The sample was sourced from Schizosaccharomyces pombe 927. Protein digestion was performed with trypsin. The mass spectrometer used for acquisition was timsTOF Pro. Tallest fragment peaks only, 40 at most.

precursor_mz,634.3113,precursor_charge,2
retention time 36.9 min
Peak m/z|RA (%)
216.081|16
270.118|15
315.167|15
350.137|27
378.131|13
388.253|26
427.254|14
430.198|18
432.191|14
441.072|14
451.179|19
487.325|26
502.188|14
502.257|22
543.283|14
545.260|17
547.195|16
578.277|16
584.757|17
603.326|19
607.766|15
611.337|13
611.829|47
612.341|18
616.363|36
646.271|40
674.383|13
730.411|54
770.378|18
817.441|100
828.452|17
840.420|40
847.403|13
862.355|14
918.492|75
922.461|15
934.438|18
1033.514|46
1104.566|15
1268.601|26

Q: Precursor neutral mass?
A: Computed: 1266.608 Da. Method: (m/z − 1.00728) × 2.

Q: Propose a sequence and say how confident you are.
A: YADTSGGEVIQK
Match probability: 0.99

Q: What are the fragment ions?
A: b3 (350.14), y3 (388.25), b4 (451.18), y4 (487.33), y5 (616.36), y7 (730.41), y8 (817.44), b9-H2O (862.36), y9 (918.49), y10 (1033.51), y11 (1104.57)

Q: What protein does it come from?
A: Guanine nucleotide-binding protein alpha-1 subunit (gpa1, P27584), residues 8 to 19.

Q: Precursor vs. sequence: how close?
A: The theoretical value, m/z 634.3119, yields a relative error of -0.9 ppm.

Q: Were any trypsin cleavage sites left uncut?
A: Missed cleavages: none.